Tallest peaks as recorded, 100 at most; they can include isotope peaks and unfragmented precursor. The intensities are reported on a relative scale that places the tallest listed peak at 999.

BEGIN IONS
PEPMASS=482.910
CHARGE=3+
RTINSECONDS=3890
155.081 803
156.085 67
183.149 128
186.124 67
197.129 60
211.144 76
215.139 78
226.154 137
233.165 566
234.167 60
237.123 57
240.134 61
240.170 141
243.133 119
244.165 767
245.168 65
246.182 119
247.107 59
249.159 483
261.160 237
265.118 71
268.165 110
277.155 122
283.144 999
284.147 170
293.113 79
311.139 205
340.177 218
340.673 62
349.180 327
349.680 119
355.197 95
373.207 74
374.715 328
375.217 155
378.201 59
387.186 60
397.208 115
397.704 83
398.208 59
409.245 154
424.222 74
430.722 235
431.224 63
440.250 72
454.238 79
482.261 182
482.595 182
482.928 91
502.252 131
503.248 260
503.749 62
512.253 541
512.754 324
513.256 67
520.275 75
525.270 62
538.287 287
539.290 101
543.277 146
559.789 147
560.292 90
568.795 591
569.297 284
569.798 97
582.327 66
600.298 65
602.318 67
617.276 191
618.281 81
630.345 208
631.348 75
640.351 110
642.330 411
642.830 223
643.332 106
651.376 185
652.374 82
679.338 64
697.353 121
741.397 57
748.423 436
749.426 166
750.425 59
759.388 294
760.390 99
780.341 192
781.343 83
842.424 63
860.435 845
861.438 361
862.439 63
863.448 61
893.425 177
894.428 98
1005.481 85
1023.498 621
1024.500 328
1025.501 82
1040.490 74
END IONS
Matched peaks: 244.165 is y2 +PK; 373.207 is y3 +E; 502.252 is y4 +E; 630.345 is y5 +K; 759.388 is y6 +E; 860.435 is y7 +T; 430.722 is y7²⁺; 1023.498 is y8 +Y; 512.253 is y8²⁺; 568.795 is y9²⁺ +L; 642.330 is y10²⁺ +F; 311.139 is b2 +YF; 424.222 is b3 +L; 226.154 is y2-H2O; 355.197 is y3-H2O; 842.424 is y7-H2O; 1005.481 is y8-H2O; 503.248 is y8-H2O²⁺; 559.789 is y9-H2O²⁺; 283.144 is a2; 233.165 is internal FL-CO; 237.123 is internal YT-CO; 247.107 is internal YT-H2O; 249.159 is internal LY-CO; 261.160 is internal FL; 265.118 is internal YT; 277.155 is internal LY; 378.201 is internal LYT; 387.186 is internal EKE; 525.270 is internal FLYT; 234.167 is internal FL-CO isotope; 245.168 is y2 isotope; 284.147 is a2 isotope; 431.224 is y7²⁺ isotope; 503.749 is y8-H2O²⁺ isotope; 512.754 is y8²⁺ isotope; 513.256 is y8²⁺ 2nd isotope; 560.292 is y9-H2O²⁺ isotope; 569.297 is y9²⁺ isotope; 569.798 is y9²⁺ 2nd isotope; 631.348 is y5 isotope; 642.830 is y10²⁺ isotope; 643.332 is y10²⁺ 2nd isotope; 760.390 is y6 isotope; 861.438 is y7 isotope; 862.439 is y7 2nd isotope; 863.448 is y7 3rd isotope; 1024.500 is y8 isotope; 1025.501 is y8 2nd isotope
Best hit: YFLYTEKEEPK [0.99]
Elemental formula: C69H99N13O21
Theoretical neutral mass: 1445.7078 Da
Matched intensity: 61%
Bonds covered: 9 of 10
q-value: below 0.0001
Protein match: Proline--tRNA ligase (proS, O66690)
Residues: 6-16
Taxon: Aquifex aeolicus
Observed mass: 1445.708 Da
Stretches of unproven order: P10-K11

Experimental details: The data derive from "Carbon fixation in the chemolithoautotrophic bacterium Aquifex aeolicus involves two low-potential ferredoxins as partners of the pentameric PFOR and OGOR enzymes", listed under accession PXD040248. The biological source of the sample is Aquifex aeolicus. Recorded for this sample: strain: VF5; material: cells; medium: SME mineral medium with H2/CO2 and thiosulfate; time: late exponential phase; extract: soluble fraction. Peptides were generated by digestion with trypsin. The fragmentation method was HCD, and the measurements were made on Q Exactive.